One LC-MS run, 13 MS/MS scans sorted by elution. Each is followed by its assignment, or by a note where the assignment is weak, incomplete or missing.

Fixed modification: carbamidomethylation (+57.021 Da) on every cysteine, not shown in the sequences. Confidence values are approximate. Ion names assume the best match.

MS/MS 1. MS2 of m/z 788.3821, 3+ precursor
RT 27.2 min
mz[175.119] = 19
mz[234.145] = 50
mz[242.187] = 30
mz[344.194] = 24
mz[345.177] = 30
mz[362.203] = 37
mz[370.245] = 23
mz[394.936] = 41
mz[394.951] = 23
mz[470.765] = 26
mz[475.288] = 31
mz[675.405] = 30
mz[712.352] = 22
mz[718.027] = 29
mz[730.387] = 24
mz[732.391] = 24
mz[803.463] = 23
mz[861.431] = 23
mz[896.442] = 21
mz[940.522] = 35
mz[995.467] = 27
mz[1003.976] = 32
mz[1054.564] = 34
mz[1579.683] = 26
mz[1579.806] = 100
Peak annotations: {"234.15": "y2 +SK", "362.20": "y3 +Q", "475.29": "y4 +I", "675.41": "y6 +SL", "803.46": "y7 +Q", "940.52": "y8 +H", "470.77": "y8 2+", "1054.56": "y9 +N", "242.19": "b2 +IK", "370.25": "b3 +Q", "344.19": "y3-H2O", "345.18": "y3-NH3"}
Suggested sequence: IKQNES(ph)ATDEINHQSLIQSK, probability 0.60; else IKQNESAT(ph)DEINHQSLIQSK, probability 0.30

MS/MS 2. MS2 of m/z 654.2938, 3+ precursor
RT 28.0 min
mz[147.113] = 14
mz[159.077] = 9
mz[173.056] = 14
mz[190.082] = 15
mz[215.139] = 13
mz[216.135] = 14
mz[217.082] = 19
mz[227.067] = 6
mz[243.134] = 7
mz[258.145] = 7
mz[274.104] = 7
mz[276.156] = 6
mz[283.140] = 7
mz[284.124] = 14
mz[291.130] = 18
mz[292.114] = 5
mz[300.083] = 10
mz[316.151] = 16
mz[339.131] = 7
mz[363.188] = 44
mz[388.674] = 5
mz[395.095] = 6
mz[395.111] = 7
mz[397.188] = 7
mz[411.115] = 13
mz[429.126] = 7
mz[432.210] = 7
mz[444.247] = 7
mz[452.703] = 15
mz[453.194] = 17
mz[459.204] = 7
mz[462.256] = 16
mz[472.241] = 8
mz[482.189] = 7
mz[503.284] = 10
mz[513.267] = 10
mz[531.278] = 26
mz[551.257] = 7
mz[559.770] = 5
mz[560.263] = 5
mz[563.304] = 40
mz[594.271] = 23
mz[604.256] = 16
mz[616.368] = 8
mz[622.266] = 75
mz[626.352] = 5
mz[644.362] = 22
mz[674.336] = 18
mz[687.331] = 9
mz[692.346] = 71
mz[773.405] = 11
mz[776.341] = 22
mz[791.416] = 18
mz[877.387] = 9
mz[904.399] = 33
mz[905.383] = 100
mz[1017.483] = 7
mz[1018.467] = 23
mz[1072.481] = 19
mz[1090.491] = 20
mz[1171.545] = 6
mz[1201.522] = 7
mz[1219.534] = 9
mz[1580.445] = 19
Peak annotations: {"147.11": "y1 +K", "276.16": "y2 +E", "363.19": "y3 +S", "462.26": "y4 +V", "563.30": "y5 +T", "692.35": "y6 +E", "791.42": "y7 +V", "216.14": "b2 +SK", "432.21": "b4 +SE", "531.28": "b5 +V", "644.36": "b6 +I", "773.41": "b7 +E", "258.15": "y2-H2O", "444.25": "y4-H2O", "674.34": "y6-H2O", "1090.49": "y10-H3PO4", "1219.53": "y11-H3PO4", "513.27": "b5-H2O", "626.35": "b6-H2O", "1072.48": "b10-H3PO4", "1171.55": "b11-H3PO4", "503.28": "a5", "616.37": "a6", "316.15": "internal-SEV"}
Suggested sequence: SKSEVIEDS(ph)DVETVSEK, probability 0.99

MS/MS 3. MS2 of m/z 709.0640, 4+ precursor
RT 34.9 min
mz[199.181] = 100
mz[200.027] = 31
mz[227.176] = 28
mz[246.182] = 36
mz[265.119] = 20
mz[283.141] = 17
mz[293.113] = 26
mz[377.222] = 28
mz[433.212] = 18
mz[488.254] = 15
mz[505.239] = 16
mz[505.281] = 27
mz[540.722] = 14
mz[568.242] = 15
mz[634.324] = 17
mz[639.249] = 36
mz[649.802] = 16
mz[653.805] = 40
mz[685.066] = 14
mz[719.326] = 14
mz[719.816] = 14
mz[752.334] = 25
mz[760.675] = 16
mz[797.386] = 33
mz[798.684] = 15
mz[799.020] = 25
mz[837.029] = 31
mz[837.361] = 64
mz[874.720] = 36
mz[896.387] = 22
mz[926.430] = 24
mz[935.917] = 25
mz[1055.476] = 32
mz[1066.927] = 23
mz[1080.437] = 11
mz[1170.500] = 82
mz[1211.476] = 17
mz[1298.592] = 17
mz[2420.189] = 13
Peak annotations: {"246.18": "y2 +VK", "377.22": "y3 +M", "505.28": "y4 +Q", "634.32": "y5 +E", "797.39": "y6 +Y", "926.43": "y7 +E", "1055.48": "y8 +E", "1170.50": "y9 +D", "1298.59": "y10 +K", "649.80": "y10 2+", "227.18": "b2 +LL", "433.21": "b7 2+", "505.24": "b9 2+ +SG", "488.25": "y4-NH3", "935.92": "y16-H3PO4 2+", "653.81": "b12-H3PO4 2+", "719.33": "b13-H3PO4 2+", "199.18": "a2", "265.12": "internal-EY-CO", "293.11": "internal-EY"}
Suggested sequence: LLDDRHDSGLDS(ph)MKDEEYEQMVK, probability 0.80; else LLDDRHDS(ph)GLDSMKDEEYEQMVK, probability 0.10

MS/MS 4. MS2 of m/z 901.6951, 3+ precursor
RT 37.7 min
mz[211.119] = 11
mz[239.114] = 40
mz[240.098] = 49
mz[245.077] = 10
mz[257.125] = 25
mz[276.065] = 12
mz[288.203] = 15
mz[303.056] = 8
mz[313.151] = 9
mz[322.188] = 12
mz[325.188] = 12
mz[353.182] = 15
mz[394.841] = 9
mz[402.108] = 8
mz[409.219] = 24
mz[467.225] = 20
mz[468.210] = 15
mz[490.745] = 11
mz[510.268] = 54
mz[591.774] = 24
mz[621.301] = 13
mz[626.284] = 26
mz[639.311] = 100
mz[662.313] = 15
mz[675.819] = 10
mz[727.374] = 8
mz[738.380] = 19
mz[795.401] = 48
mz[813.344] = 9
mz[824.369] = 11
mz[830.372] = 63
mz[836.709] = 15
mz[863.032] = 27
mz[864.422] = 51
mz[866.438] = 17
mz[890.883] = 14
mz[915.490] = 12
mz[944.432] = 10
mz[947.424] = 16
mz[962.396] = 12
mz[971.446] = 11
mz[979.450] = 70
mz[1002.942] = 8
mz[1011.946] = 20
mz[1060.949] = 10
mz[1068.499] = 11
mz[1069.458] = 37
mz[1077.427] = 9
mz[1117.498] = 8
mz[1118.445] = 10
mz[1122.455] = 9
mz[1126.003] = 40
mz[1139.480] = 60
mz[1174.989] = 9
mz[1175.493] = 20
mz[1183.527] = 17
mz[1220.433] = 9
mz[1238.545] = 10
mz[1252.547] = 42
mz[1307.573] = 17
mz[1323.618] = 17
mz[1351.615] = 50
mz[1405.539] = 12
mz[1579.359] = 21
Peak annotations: {"322.19": "y2 +FR", "409.22": "y3 +S", "510.27": "y4 +T", "639.31": "y5 +E", "738.38": "y6 +V", "795.40": "y7 +G", "962.40": "y8 +S(ph)", "1077.43": "y9 +D", "257.13": "b2 +QQ", "621.30": "y5-H2O", "864.42": "y8-H3PO4", "979.45": "y9-H3PO4", "1139.48": "y10-H3PO4", "1220.43": "y10-NH3", "1238.55": "y11-H3PO4", "1405.54": "y12-H3PO4", "1118.45": "y19-H3PO4 2+", "1174.99": "y20-H3PO4 2+", "239.11": "b2-H2O", "240.10": "b2-NH3", "353.18": "b3-NH3", "467.23": "b4-H2O", "468.21": "b4-NH3", "866.44": "b7-NH3", "490.75": "b8-H2O 2+", "1068.50": "b9-NH3", "1183.53": "b10-NH3", "591.77": "b10-H2O 2+", "245.08": "internal-DE", "276.07": "internal-CD", "1175.49": "y20-H3PO4 2+ isotope"}
Suggested sequence: QQIDELRDSDS(ph)VCDS(ph)GVETSFR, probability 0.85; else QQIDELRDS(ph)DSVCDS(ph)GVETSFR, probability 0.15

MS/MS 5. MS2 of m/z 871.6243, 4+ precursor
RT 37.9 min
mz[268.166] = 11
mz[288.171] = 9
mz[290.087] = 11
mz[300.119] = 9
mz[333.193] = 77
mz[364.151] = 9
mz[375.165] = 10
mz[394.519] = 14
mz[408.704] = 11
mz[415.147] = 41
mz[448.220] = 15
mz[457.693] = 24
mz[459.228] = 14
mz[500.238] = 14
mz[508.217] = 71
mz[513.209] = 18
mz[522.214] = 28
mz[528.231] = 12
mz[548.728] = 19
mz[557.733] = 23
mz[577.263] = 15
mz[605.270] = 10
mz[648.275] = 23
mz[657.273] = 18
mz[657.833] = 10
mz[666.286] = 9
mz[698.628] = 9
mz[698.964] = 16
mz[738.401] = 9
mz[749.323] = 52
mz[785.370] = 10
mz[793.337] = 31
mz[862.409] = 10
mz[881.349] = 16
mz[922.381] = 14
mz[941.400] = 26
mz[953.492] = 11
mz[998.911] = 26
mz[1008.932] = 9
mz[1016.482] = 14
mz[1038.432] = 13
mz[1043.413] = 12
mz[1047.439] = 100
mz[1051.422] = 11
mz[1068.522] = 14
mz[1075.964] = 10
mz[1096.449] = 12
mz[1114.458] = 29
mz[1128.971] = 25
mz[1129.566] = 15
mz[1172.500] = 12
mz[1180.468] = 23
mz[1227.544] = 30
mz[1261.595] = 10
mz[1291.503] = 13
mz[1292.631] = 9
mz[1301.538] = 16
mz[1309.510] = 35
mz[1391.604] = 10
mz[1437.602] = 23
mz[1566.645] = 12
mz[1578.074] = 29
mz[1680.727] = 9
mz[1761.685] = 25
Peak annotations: {"333.19": "y2 +WK", "448.22": "y3 +D", "577.26": "y4 +E", "793.34": "y6 +SE", "922.38": "y7 +E", "1051.42": "y8 +E", "1180.47": "y9 +E", "1309.51": "y10 +E", "1437.60": "y11 +K", "1566.65": "y12 +E", "941.40": "y15 2+ +SDL", "998.91": "y16 2+ +D", "1047.44": "y17 2+ +P", "698.63": "y17 3+", "1128.97": "y18 2+ +Y", "666.29": "b6", "1043.41": "b9 +T(ph)PV", "522.21": "b9 2+", "1114.46": "b10 +A", "557.73": "b10 2+", "1227.54": "b11 +L", "1291.50": "y10-H2O", "1038.43": "y17-H2O 2+", "648.28": "b6-H2O", "749.32": "b7-H3PO4", "375.17": "b7-H3PO4 2+", "415.15": "b7-H2O 2+", "513.21": "b9-H2O 2+", "1016.48": "b10-H3PO4", "1096.45": "b10-H2O", "548.73": "b10-H2O 2+", "1129.57": "b11-H3PO4", "605.27": "b11-H2O 2+", "1292.63": "b12-H3PO4", "268.17": "internal-PVA", "300.12": "internal-PDS", "528.23": "internal-PDSDL", "657.27": "internal-PDSDLE", "698.96": "y17 3+ isotope"}
Suggested sequence: TPDTNHT(ph)PVALYPDSDLEKEEEESEEDWK, probability 0.65; else T(ph)PDTNHTPVALYPDSDLEKEEEESEEDWK, probability 0.30; else TPDT(ph)NHTPVALYPDSDLEKEEEESEEDWK, probability 0.05

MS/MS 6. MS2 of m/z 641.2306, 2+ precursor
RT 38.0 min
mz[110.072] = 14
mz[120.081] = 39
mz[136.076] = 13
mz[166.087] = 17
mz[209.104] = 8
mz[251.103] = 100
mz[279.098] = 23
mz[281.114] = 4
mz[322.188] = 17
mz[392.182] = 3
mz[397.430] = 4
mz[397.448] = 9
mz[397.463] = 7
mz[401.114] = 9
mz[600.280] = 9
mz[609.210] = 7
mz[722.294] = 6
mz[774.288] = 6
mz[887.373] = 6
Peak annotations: {"166.09": "y1 +F", "281.11": "y2 +D", "279.10": "b2 +DY", "392.18": "b3 +L", "600.28": "b5 +AH", "401.11": "y6-H2O 2+", "251.10": "a2", "209.10": "internal-AH", "322.19": "internal-LAH", "110.07": "immonium H", "120.08": "immonium F", "136.08": "immonium Y"}
Suggested sequence: DYLAHSS(ph)M(ox)DF, probability 0.55; else DYLAHS(ph)SM(ox)DF, probability 0.45

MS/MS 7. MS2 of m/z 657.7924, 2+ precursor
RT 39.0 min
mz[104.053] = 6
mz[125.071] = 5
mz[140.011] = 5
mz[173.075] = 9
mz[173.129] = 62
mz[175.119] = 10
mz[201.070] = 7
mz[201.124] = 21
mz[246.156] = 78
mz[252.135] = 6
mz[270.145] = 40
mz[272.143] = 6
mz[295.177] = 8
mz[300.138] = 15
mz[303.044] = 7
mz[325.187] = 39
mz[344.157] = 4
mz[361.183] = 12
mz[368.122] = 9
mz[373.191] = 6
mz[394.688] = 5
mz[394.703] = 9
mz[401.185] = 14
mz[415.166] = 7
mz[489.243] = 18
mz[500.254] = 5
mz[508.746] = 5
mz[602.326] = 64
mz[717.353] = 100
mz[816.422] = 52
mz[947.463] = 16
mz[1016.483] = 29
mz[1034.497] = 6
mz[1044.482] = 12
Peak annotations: {"175.12": "y1 +R", "246.16": "y2 +A", "361.18": "y3 +D", "489.24": "y4 +Q", "602.33": "y5 +L", "717.35": "y6 +D", "816.42": "y7 +V", "947.46": "y8 +M", "201.12": "b2 +SL", "368.12": "b3 +S(ph)", "344.16": "y3-NH3", "1016.48": "y9-H3PO4", "508.75": "y9-H3PO4 2+", "270.15": "b3-H3PO4", "401.19": "b4-H3PO4", "500.25": "b5-H3PO4", "173.13": "a2", "104.05": "immonium M"}
Suggested sequence: SLS(ph)MVDLQDAR, probability 0.98

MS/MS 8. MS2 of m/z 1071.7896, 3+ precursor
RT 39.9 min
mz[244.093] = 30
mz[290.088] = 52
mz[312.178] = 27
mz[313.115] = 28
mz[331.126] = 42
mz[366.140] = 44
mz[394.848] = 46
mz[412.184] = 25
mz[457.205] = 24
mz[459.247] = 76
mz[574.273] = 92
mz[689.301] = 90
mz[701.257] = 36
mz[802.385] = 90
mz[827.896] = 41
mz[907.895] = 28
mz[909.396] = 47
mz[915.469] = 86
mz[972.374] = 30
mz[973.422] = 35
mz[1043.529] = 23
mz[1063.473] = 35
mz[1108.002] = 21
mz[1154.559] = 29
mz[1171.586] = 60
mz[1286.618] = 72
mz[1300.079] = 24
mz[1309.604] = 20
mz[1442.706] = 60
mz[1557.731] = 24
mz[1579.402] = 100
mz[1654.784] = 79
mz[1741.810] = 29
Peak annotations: {"312.18": "y2 +HR", "459.25": "y3 +F", "574.27": "y4 +D", "689.30": "y5 +D", "802.39": "y6 +L", "915.47": "y7 +L", "1043.53": "y8 +Q", "1171.59": "y9 +Q", "1286.62": "y10 +D", "1442.71": "y12 +GV", "1557.73": "y13 +D", "1654.78": "y14 +P", "827.90": "y14 2+", "1741.81": "y15 +S", "1300.08": "y24 2+", "1154.56": "y9-NH3", "1063.47": "y19-NH3 2+", "244.09": "b3-H2O", "331.13": "b4-H2O", "973.42": "b11-H3PO4", "457.21": "internal-PSSNA"}
Suggested sequence: SSSSVS(ph)PSSNAPGSCSPDGVDQQLLDDFHR, probability 0.65; else SSSS(ph)VSPSSNAPGSCSPDGVDQQLLDDFHR, probability 0.10; else SSS(ph)SVSPSSNAPGSCSPDGVDQQLLDDFHR, probability 0.10; else SS(ph)SSVSPSSNAPGSCSPDGVDQQLLDDFHR, probability 0.05

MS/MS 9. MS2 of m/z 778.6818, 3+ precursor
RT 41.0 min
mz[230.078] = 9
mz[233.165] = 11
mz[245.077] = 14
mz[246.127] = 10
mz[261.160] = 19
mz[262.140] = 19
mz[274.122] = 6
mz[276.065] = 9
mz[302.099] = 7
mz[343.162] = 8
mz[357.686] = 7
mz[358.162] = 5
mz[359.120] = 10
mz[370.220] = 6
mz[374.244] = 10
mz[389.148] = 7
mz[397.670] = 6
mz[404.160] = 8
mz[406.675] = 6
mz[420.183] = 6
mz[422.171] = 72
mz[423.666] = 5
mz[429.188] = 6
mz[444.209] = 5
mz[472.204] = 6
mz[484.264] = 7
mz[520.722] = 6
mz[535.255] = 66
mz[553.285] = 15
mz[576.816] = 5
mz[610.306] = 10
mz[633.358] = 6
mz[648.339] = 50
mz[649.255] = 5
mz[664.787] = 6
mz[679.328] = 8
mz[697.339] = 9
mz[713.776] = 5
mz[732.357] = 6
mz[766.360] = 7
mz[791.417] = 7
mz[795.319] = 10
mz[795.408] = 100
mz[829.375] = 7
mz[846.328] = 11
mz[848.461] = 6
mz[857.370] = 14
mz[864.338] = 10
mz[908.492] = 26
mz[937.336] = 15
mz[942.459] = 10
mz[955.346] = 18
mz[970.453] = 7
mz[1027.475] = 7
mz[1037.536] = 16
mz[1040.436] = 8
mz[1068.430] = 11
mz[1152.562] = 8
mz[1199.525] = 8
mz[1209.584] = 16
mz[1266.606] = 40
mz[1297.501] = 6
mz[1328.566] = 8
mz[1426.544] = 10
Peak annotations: {"262.14": "y2 +DK", "422.17": "y3 +C", "535.26": "y4 +L", "648.34": "y5 +L", "795.41": "y6 +F", "908.49": "y7 +I", "1037.54": "y8 +E", "1152.56": "y9 +D", "1209.58": "y10 +G", "1266.61": "y11 +G", "370.22": "b3 +VNR", "484.26": "b4 +N", "795.32": "b7 +S(ph)GS", "955.35": "b8 +C", "1068.43": "b9 +L", "1297.50": "b12 +GGD", "649.26": "b12 2+", "1426.54": "b13 +E", "713.78": "b13 2+", "404.16": "y3-H2O", "553.29": "b5-H3PO4", "610.31": "b6-H3PO4", "697.34": "b7-H3PO4", "857.37": "b8-H3PO4", "937.34": "b8-H2O", "429.19": "b8-H3PO4 2+", "970.45": "b9-H3PO4", "1027.48": "b10-H3PO4", "1199.53": "b12-H3PO4", "1328.57": "b13-H3PO4", "664.79": "b13-H3PO4 2+", "1040.44": "a9", "230.08": "internal-GGD", "233.17": "internal-IF-CO", "245.08": "internal-DE", "246.13": "internal-CL-CO", "261.16": "internal-IF", "274.12": "internal-CL", "276.07": "internal-CD", "302.10": "internal-GDE", "343.16": "internal-LGGD", "358.16": "internal-DEI", "359.12": "internal-GGDE", "374.24": "internal-IFL", "389.15": "internal-LCD"}
Suggested sequence: VNRNS(ph)GSCLGGDEIFLLCDK, probability 0.98

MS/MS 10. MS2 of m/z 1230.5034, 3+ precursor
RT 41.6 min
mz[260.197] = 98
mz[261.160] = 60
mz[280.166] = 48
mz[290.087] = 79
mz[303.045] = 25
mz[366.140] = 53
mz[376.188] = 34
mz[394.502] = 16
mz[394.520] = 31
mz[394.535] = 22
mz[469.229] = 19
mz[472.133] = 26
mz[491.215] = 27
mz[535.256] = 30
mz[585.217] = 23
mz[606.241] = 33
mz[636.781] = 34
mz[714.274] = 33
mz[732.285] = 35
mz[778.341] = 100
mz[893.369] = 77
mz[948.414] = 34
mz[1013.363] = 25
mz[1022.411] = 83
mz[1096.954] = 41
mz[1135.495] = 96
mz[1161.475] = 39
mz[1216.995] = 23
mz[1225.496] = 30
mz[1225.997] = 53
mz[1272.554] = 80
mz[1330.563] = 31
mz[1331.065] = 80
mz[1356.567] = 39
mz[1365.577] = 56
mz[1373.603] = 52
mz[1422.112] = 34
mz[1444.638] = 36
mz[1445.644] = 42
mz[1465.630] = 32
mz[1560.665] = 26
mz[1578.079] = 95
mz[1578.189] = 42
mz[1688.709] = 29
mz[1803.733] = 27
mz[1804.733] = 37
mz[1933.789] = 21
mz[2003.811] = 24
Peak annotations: {"260.20": "y2 +IK", "535.26": "y4 +CD", "778.34": "y6 +NE", "893.37": "y7 +D", "1022.41": "y8 +E", "1135.50": "y9 +L", "1272.55": "y10 +H", "636.78": "y10 2+", "1373.60": "y11 +T", "1444.64": "y12 +A", "1688.71": "y14 +ED", "1803.73": "y15 +D", "2003.81": "y17 +AE", "1225.50": "y21 2+", "1330.56": "y23 2+ +PI", "261.16": "b2 +FL", "376.19": "b3 +D", "491.22": "b4 +D", "606.24": "b5 +D", "1356.57": "y11-NH3", "732.29": "b7-H2O", "469.23": "internal-PIEE", "1226.00": "y21 2+ isotope", "1331.07": "y23 2+ isotope", "1445.64": "y12 isotope", "1804.73": "y15 isotope"}
Suggested sequence: FLDDDGSIS(ph)PIEESTAEDEDATHLEDNECDIK, probability 0.70; else FLDDDGS(ph)ISPIEESTAEDEDATHLEDNECDIK, probability 0.25

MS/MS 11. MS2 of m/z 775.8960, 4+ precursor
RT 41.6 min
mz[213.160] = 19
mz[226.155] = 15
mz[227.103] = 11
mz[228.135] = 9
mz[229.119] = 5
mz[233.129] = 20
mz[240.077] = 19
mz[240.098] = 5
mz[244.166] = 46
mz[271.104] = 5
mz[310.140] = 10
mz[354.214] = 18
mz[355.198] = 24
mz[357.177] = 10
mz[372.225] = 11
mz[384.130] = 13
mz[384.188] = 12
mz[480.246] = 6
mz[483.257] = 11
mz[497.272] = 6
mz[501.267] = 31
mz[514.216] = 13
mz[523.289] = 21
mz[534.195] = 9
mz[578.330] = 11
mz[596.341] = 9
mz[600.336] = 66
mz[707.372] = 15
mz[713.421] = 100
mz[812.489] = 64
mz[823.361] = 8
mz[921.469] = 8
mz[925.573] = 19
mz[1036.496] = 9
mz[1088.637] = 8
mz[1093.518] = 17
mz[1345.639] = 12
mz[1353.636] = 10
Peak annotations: {"244.17": "y2 +PK", "372.23": "y3 +Q", "501.27": "y4 +E", "600.34": "y5 +V", "713.42": "y6 +I", "812.49": "y7 +V", "925.57": "y8 +L", "1088.64": "y9 +Y", "228.14": "b2 +LN", "823.36": "b7", "1345.64": "b12", "226.16": "y2-H2O", "354.21": "y3-H2O", "355.20": "y3-NH3", "483.26": "y4-H2O", "384.19": "b4-H3PO4", "497.27": "b5-H3PO4", "596.34": "b6-H3PO4", "213.16": "internal-IV", "227.10": "internal-EP", "229.12": "internal-VE", "357.18": "internal-VEQ", "514.22": "internal-PETAD", "523.29": "internal-PKEPA"}
Suggested sequence: LNSS(ph)IVEPKEPAPETADGPYLVIVEQPK, probability 0.55; else LNS(ph)SIVEPKEPAPETADGPYLVIVEQPK, probability 0.45

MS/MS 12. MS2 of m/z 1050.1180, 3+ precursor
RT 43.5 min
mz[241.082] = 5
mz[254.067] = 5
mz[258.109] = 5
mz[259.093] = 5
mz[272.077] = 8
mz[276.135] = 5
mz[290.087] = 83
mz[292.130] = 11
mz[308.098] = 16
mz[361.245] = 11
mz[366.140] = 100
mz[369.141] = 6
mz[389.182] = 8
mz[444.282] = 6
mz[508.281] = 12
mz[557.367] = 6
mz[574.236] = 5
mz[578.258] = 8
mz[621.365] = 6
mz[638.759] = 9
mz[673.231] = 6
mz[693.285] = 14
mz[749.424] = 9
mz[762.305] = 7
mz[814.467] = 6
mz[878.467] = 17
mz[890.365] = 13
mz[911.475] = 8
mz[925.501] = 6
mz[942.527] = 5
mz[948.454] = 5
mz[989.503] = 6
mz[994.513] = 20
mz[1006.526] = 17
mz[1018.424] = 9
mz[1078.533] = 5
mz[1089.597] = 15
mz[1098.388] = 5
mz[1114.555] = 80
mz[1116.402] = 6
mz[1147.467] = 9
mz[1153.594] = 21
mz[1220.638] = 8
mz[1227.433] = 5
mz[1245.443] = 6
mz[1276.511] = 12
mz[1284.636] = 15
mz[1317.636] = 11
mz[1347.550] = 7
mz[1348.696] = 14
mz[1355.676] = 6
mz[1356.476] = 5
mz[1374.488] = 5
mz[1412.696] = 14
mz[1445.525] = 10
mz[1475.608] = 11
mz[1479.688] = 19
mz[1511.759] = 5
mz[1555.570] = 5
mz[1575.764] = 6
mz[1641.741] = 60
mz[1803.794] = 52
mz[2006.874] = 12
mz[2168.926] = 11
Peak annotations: {"361.25": "y3 +TLK", "508.28": "y4 +M(ox)", "621.37": "y5 +L", "749.42": "y6 +Q", "878.47": "y7 +E", "1006.53": "y8 +Q", "1153.59": "y9 +F", "1284.64": "y10 +M", "1355.68": "y11 +A", "1412.70": "y12 +G", "1575.76": "y13 +Y", "578.26": "b4", "693.29": "b5 +D", "1116.40": "b8 +S(ph)QQ", "1245.44": "b9 +E", "1374.49": "b10 +E", "1445.53": "b11 +A", "444.28": "y4-CH4SO", "557.37": "y5-CH4SO", "814.47": "y7-CH4SO", "942.53": "y8-CH4SO", "989.50": "y8-NH3", "1089.60": "y9-CH4SO", "1220.64": "y10-CH4SO", "1348.70": "y12-CH4SO", "1511.76": "y13-CH4SO", "762.31": "b6-H3PO4", "890.37": "b7-H3PO4", "1018.42": "b8-H3PO4", "1098.39": "b8-H2O", "1147.47": "b9-H3PO4", "1227.43": "b9-H2O", "574.24": "b9-H3PO4 2+", "1276.51": "b10-H3PO4", "1356.48": "b10-H2O", "638.76": "b10-H3PO4 2+", "1347.55": "b11-H3PO4", "1475.61": "b12-H3PO4", "1555.57": "b12-H2O", "292.13": "internal-YGA"}
Suggested sequence: ERYEDS(ph)QQEEAQYGAMFQEQLM(ox)TLK, probability 0.99

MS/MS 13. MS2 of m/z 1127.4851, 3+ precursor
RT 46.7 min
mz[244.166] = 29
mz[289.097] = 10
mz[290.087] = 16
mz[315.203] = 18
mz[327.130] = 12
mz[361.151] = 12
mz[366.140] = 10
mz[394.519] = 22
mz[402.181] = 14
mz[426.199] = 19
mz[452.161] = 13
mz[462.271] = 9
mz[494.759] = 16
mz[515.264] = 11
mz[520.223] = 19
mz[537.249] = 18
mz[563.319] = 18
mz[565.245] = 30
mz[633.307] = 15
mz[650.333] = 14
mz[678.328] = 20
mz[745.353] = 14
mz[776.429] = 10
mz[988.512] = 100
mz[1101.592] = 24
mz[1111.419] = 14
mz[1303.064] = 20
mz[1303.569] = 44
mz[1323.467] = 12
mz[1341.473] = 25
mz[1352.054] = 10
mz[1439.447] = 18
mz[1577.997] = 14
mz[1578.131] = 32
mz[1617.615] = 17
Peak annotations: {"244.17": "y2 +PK", "315.20": "y3 +A", "462.27": "y4 +F", "563.32": "y5 +T", "776.43": "y7 +NV", "988.51": "y9 +PD", "494.76": "y9 2+", "1101.59": "y10 +L", "1352.05": "y25 2+", "565.25": "b5", "678.33": "b6 +L", "1303.06": "y25-H3PO4 2+", "537.25": "a5", "650.33": "a6", "289.10": "internal-GCA", "327.13": "internal-PDN", "402.18": "internal-GCAL", "426.20": "internal-PDNV", "452.16": "internal-YGCA", "1303.57": "y25-H3PO4 2+ isotope"}
Suggested sequence: IYGCALPPGSS(ph)EGSEGEDDDYLPDNVTFAPK, probability 0.30; else IYGCALPPGS(ph)SEGSEGEDDDYLPDNVTFAPK, probability 0.30; else IYGCALPPGSSEGS(ph)EGEDDDYLPDNVTFAPK, probability 0.30

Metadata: Material from Homo sapiens was analysed. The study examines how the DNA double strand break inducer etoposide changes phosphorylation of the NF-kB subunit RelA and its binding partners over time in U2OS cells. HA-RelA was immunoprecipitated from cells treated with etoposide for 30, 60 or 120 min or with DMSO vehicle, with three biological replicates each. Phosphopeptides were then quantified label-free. The sample: strain: U2OS; material: cells; genotype: stable HA-RelA expression; treatment: etoposide; dose: 50 µM; time: 120 min; medium: DMEM with 10% FBS; extract: anti-HA RelA immunoprecipitation, TiO2 phosphopeptide enrichment. Protease used: trypsin. Fragmentation: HCD; instrument: Q Exactive HF.